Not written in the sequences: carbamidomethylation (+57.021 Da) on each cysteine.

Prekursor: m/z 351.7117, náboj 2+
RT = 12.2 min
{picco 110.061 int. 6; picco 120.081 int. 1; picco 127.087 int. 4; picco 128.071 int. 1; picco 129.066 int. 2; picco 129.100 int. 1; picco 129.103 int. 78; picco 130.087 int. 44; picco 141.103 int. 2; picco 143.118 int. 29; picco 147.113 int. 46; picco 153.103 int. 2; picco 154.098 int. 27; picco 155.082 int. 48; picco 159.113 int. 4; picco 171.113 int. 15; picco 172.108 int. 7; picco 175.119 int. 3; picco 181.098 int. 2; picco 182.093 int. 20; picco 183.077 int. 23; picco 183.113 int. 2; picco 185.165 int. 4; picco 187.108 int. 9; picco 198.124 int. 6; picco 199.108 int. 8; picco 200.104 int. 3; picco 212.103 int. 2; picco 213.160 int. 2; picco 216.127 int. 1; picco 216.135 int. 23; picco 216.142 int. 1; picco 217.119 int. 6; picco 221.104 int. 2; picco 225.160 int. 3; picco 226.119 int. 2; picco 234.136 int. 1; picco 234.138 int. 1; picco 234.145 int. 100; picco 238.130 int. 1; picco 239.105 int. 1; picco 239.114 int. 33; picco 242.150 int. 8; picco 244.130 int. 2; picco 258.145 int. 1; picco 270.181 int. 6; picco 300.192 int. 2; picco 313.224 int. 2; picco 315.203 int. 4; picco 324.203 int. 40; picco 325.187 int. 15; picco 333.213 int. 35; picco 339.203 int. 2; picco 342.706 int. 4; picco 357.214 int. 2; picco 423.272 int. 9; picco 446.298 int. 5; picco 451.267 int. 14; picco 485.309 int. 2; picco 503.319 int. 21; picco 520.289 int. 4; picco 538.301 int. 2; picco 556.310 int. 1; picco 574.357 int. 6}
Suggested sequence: QAGLVSK - 99%
Elemental formula: C30H55N9O10
Calculated monoisotopic mass: 701.4072 Da
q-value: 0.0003
Protein match: Enoyl-CoA hydratase, mitochondrial (Echs1, Q8BH95)
Protein positions: 205-211
Species: Mus musculus
Observed mass: 701.409 Da
Peak identities:
internal AG	129.066
y(1)-H2O+	129.103
y(1)-NH3+	130.087
internal GL-CO	143.118
y(1)+	147.113
internal VS-CO	159.113
internal GL	171.113
a(2)+	172.108
b(2)-H2O+	182.093
b(2)-NH3+	183.077
internal LV-CO	185.165
internal VS	187.108
b(2)+	200.104
internal LV	213.160
y(2)-H2O+	216.135
y(2)-NH3+	217.119
y(2)+	234.145
b(3)-H2O+	239.114
internal AGL	242.150
internal GLV	270.181
internal LVS	300.192
y(3)-H2O+	315.203
y(3)+	333.213
precursor-H2O++	342.706
internal GLVS	357.214
y(4)+	446.298
b(5)-H2O+	451.267
y(5)-H2O+	485.309
y(5)+	503.319
b(6)-H2O+	538.301
b(6)+	556.310
y(6)+	574.357

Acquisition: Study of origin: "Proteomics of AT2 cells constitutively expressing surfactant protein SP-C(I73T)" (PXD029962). The sample material stems from Mus musculus. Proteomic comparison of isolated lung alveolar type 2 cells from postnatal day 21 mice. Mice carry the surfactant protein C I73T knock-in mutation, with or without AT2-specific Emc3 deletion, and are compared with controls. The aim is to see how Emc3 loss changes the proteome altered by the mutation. Conditions of this sample: strain: C57BL/6J; material: isolated lung alveolar type 2 cells; genotype: Sftpc I73T knock-in with Emc3 deletion in AT2 cells (I73T/CreERT;Emc3 flox/flox). Protein digestion was performed with trypsin. Acquired on Q Exactive HF with HCD.